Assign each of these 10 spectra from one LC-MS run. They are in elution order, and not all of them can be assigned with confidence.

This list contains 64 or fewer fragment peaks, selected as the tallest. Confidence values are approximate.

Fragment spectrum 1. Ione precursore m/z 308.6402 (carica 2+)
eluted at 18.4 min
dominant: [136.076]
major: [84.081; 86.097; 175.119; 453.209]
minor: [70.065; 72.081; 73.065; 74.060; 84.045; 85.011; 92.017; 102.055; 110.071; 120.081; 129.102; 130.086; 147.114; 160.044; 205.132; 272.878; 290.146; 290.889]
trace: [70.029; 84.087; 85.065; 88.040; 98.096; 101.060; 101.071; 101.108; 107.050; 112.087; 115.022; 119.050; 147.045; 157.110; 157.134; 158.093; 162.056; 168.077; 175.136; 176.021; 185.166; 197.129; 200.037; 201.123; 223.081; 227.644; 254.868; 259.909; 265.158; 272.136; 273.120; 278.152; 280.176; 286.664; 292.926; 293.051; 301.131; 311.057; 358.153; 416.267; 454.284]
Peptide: not identified

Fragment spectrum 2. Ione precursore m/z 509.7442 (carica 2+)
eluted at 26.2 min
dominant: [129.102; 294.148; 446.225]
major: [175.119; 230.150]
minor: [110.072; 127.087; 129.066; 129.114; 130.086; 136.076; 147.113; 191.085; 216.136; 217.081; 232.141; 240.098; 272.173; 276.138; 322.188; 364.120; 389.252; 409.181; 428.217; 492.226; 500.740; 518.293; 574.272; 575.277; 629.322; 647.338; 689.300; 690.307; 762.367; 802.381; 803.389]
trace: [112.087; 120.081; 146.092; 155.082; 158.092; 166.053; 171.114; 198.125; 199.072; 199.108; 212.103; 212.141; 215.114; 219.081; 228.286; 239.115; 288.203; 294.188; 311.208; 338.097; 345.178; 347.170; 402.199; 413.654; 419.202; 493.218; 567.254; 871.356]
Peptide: QQDEETLR
Est. probability: 0.98
Competing matches: none found
Formula: C40H67N13O18 | Monoisotopic mass: 1017.4727 Da | Backbone bonds with an ion: 6 of 7 | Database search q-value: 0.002
Peaks accounted for: 175.119 -> y1 | 762.367 -> y6 | 500.740 -> prec-H2O++ | 240.098 -> b2-NH3 | 647.338 -> y5 | 518.293 -> y4 | 389.252 -> y3 | 629.322 -> y5-H2O | 129.114 -> immonium R | 288.203 -> y2 | 239.115 -> b2-H2O | 158.092 -> y1-NH3 | 112.087 -> immonium R-NH3

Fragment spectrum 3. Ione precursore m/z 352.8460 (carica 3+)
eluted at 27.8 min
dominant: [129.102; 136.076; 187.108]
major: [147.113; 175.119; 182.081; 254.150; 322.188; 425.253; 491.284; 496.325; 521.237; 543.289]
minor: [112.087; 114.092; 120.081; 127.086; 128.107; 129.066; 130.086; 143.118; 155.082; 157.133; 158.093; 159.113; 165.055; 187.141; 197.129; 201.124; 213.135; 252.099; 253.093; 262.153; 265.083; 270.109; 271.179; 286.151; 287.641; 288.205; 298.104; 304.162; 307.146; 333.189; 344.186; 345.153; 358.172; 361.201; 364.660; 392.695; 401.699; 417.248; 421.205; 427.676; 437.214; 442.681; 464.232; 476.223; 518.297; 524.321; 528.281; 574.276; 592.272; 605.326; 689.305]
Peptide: KSLDYDSTK
Est. probability: 0.65
Competing matches: none found
Peaks accounted for: 136.076 -> immonium Y | 129.102 -> y1-H2O | 147.113 -> y1 | 130.086 -> y1-NH3 | 304.162 -> b5++ | 307.146 -> y5++ | 364.660 -> y6++ | 421.205 -> y7++

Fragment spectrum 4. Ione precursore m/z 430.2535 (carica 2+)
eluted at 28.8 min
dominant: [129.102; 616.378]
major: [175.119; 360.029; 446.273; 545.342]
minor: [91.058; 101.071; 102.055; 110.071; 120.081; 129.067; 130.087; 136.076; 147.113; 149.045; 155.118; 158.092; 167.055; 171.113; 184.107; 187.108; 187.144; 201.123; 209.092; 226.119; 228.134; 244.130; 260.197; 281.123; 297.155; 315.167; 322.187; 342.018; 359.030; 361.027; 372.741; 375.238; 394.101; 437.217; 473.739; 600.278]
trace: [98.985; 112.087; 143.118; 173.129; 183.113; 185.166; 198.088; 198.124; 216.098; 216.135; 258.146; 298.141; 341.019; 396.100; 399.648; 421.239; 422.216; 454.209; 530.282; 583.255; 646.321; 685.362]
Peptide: DKAVASLR
Est. probability: 0.95
Competing matches: none found
Formula: C36H66N12O12 | Monoisotopic mass: 858.4923 Da | Backbone bonds with an ion: 6 of 7 | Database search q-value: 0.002
Peaks accounted for: 616.378 -> y6 | 545.342 -> y5 | 446.273 -> y4 | 175.119 -> y1 | 226.119 -> b2-H2O | 244.130 -> b2 | 297.155 -> b3-H2O | 315.167 -> b3 | 372.741 -> y7++ | 158.092 -> y1-NH3 | 375.238 -> y3 | 216.135 -> a2 | 298.141 -> b3-NH3 | 112.087 -> immonium R-NH3 | 258.146 -> internal VAS

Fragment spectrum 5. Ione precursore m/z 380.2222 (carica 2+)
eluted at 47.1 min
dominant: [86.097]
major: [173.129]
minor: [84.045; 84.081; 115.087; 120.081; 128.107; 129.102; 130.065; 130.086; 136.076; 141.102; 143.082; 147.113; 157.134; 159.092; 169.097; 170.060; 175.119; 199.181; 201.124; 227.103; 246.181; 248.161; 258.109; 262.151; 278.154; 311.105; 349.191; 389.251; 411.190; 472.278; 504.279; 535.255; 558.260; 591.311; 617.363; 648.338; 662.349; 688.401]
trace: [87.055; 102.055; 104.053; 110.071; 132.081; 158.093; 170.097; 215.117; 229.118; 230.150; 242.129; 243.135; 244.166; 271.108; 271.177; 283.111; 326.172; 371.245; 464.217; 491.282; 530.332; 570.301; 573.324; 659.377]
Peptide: AALDTLR
Est. probability: 0.90
Competing matches: none found
Formula: C32H58N10O11 | Monoisotopic mass: 758.4287 Da | Backbone bonds with an ion: 5 of 6 | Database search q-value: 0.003
Peaks accounted for: 86.097 -> immonium L/I | 504.279 -> y4 | 115.087 -> a2 | 617.363 -> y5 | 389.251 -> y3 | 175.119 -> y1 | 143.082 -> b2 | 688.401 -> y6 | 158.093 -> y1-NH3 | 271.177 -> y2-NH3

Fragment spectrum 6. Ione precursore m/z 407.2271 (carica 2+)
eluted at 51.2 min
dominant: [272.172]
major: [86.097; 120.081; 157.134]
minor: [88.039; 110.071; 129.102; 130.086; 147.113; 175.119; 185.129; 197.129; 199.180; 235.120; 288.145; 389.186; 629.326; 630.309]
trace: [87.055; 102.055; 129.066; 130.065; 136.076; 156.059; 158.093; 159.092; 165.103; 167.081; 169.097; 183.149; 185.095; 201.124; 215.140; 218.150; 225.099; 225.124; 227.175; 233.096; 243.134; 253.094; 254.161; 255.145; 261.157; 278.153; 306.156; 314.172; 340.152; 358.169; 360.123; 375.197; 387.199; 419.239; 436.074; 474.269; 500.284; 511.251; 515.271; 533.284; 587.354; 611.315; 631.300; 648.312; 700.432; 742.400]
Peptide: AIEIDPR
Est. probability: 0.85
Competing matches: AIELDPR (prob. 0.10)
Formula: C35H60N10O12 | Monoisotopic mass: 812.4392 Da | Backbone bonds with an ion: 5 of 6 | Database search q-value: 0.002
Peaks accounted for, assuming the first: 272.172 -> y2 | 157.134 -> a2 | 86.097 -> immonium L/I | 185.129 -> b2 | 629.326 -> y5 | 175.119 -> y1 | 88.039 -> immonium D | 255.145 -> y2-NH3 | 215.140 -> internal IE-CO | 102.055 -> immonium E | 500.284 -> y4 | 243.134 -> internal IE | 225.124 -> internal IE-H2O | 314.172 -> b3 | 387.199 -> y3 | 254.161 -> y2-H2O | 158.093 -> y1-NH3 | 611.315 -> y5-H2O

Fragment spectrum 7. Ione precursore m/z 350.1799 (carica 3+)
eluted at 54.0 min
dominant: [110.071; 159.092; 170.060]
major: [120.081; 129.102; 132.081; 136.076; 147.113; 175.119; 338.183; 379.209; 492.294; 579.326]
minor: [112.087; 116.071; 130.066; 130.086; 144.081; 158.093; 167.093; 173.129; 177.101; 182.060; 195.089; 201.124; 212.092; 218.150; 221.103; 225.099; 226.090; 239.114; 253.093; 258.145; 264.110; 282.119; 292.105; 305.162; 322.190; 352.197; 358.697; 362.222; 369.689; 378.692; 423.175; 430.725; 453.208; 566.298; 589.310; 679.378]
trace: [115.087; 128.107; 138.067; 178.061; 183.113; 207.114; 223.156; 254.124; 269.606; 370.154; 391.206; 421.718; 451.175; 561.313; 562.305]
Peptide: MTHLLDYR
Est. probability: 0.85
Competing matches: none found
Formula: C46H73N13O13S | Monoisotopic mass: 1047.5172 Da | Backbone bonds with an ion: 5 of 7 | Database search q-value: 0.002
Peaks accounted for: 110.071 -> immonium H | 338.183 -> y2 | 175.119 -> y1 | 136.076 -> immonium Y | 679.378 -> y5 | 158.093 -> y1-NH3 | 453.208 -> y3 | 566.298 -> y4 | 112.087 -> immonium R-NH3 | 352.197 -> internal THL | 370.154 -> b3

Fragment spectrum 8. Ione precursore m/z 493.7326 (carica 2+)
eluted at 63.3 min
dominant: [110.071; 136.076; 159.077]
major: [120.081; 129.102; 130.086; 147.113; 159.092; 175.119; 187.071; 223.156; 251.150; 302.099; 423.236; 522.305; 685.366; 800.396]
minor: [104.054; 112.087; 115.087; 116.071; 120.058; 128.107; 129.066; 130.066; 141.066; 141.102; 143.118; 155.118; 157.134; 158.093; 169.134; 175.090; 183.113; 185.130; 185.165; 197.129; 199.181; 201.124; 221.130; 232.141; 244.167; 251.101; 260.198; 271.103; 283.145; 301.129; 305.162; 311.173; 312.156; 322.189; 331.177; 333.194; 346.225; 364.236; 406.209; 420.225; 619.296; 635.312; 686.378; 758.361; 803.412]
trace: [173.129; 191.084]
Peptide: DADYVTFR
Est. probability: 0.95
Competing matches: none found
Formula: C44H63N11O15 | Monoisotopic mass: 985.4505 Da | Backbone bonds with an ion: 6 of 7 | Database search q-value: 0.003
Peaks accounted for: 136.076 -> immonium Y | 159.077 -> a2 | 120.081 -> immonium F | 175.119 -> y1 | 522.305 -> y4 | 187.071 -> b2 | 800.396 -> y6 | 685.366 -> y5 | 423.236 -> y3 | 302.099 -> b3 | 201.124 -> internal VT | 183.113 -> internal VT-H2O | 322.189 -> y2 | 305.162 -> y2-NH3 | 112.087 -> immonium R-NH3 | 158.093 -> y1-NH3 | 406.209 -> y3-NH3 | 173.129 -> internal VT-CO

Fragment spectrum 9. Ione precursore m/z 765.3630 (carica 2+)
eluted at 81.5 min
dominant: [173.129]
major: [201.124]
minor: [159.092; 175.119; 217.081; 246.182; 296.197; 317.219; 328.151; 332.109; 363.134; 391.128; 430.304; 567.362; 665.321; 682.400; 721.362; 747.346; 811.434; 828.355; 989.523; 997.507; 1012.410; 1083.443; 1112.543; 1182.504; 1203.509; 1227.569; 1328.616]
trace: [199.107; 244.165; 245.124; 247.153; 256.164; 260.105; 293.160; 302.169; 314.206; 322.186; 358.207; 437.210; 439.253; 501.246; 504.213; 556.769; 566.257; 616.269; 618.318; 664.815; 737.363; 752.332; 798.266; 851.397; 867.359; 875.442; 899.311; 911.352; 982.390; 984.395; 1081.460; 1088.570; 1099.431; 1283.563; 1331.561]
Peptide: none found

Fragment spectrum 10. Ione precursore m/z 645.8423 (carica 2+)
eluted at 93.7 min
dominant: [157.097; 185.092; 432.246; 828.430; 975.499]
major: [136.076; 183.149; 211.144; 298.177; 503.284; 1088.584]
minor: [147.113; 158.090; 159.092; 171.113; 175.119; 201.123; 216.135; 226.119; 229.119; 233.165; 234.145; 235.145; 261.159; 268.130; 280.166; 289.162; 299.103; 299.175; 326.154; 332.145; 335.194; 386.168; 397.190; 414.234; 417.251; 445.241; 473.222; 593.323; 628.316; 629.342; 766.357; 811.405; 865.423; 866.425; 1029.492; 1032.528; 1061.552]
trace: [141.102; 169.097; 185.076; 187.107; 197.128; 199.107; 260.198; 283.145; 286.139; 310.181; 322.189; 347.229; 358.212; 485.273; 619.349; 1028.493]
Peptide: not identified

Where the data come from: Source organism: Bombyx mori. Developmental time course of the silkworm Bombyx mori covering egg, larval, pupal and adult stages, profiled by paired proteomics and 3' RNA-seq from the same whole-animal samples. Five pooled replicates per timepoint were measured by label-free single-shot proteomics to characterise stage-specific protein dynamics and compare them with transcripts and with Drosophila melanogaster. The sample: material: whole animal; time: egg, freshly laid (white); stage: egg. The digest was prepared with trypsin. The peptide ions were fragmented by HCD; the mass spectrometer was Orbitrap Exploris 480.